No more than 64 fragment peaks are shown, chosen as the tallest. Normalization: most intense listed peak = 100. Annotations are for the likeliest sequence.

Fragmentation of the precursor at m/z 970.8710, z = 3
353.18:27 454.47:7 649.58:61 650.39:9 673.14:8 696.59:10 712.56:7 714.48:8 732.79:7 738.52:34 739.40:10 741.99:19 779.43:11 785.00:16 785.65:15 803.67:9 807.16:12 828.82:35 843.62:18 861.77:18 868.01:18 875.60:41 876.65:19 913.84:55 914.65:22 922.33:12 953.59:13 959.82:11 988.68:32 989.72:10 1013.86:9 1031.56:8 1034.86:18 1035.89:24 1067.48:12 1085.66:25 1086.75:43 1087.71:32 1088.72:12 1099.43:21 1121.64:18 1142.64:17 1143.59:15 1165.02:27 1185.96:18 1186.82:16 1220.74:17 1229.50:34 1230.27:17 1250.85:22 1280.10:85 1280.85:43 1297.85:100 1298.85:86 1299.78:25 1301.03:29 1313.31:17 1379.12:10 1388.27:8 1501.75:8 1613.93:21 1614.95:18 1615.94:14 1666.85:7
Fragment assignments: 353.18 [y3 +PTK[+8.0142]]; 738.52 [y8]; 875.60 [y9 +H]; 988.68 [y10 +L]; 1297.85 [y13 +PLV]; 649.58 [y13++]; 785.00 [y16++ +TGL]; 828.82 [y17++ +S]; 913.84 [y19++ +GL]; 1034.86 [y21++ +EI]; 1099.43 [y22++ +E]; 1165.02 [y23++ +M]; 1229.50 [y24++ +E]; 454.47 [b4]; 714.48 [b6 +EM]; 843.62 [b7 +E]; 1085.66 [b9 +EI]; 1142.64 [b10 +G]; 1613.93 [b15]; 1280.10 [b25++]; 1379.12 [b27++ +PT]; 741.99 [b14-H2O++]; 1185.96 [b23-H2O++]; 739.40 [y8 M+1]; 876.65 [y9 M+1]; 989.72 [y10 M+1]; 1143.59 [b10 M+1]; 1298.85 [y13 M+1]; 1614.95 [b15 M+1]
Suggested sequence: LGFK[+8.0142]EMEEIGLSTGLPLVLHGGTGIPTK[+8.0142]
Reliability: very high, 99%
Modified residues: a heavy SILAC label on K4 and a heavy SILAC label on K28
Molecular formula: C119[13C]12H216N28[15N]4O39S
Calculated mass: 2909.5907 Da
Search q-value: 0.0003
From protein: Fructose-bisphosphate aldolase (fba, P67477)
Position in protein: 190-217
Measured neutral mass: 2909.591 Da
Stretches of unproven order: L1-K4, E8-I9, T13-L15, P16-V18, G21-I25, P26-T27

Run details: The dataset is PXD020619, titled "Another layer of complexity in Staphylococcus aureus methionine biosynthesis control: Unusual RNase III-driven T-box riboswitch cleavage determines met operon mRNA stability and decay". This one is from Staphylococcus aureus subsp. aureus str. Newman. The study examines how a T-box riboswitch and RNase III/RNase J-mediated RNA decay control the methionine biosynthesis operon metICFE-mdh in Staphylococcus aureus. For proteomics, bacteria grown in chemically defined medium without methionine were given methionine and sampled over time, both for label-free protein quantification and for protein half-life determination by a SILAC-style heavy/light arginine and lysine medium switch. The sample: strain: Newman; material: cells; medium: chemically defined medium without methionine; treatment: methionine addition after methionine deprivation; dose: 10 mM methionine. Enzymatic digestion was performed using trypsin. The fragment scans are low resolution (about ±0.5 m/z).